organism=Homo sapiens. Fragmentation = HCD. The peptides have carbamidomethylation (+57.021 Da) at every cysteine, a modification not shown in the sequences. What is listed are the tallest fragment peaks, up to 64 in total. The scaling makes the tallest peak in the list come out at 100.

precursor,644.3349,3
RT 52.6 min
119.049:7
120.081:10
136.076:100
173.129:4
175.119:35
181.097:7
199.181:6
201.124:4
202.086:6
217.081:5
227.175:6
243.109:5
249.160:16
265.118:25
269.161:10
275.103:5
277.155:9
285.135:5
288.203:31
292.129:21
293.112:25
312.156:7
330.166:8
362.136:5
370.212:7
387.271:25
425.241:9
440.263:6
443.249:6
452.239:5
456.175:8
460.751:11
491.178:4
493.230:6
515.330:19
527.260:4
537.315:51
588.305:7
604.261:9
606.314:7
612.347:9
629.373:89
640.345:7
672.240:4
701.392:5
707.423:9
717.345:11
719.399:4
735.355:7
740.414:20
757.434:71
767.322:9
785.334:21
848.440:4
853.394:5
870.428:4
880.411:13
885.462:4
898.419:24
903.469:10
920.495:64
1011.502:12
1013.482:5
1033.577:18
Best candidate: YEYSELLLYQNQVLR - 0.99
Molecular formula: C89H135N21O27
Bonds covered: 11 of 14
Source protein: N-alpha-acetyltransferase 15, NatA auxiliary subunit (NAA15, Q9BXJ9)
Precursor neutral mass: 1929.983 Da
Order not fixed by the main ion series: Y1-E2, S4-L6
Assignments:
136.076 imm(Y)
175.119 y1
199.181 int. LL-CO
217.081 int. SE
227.175 int. LL
243.109 int. QN
249.160 int. LY-CO
265.118 a2
275.103 b2-H2O
277.155 int. LY
288.203 y2
292.129 int. YQ
293.112 b2
312.156 int. SEL-H2O
330.166 int. SEL
387.271 y3
443.249 int. SELL
452.239 y7-NH3++
456.175 b3
460.751 y7++
493.230 int. YSEL
515.330 y4
612.347 y5-NH3
629.373 y5
757.434 y6
767.322 b6-H2O
785.334 b6
870.428 a7
880.411 b7-H2O
898.419 b7
903.469 y7-NH3
920.495 y7
1011.502 b8
1033.577 y8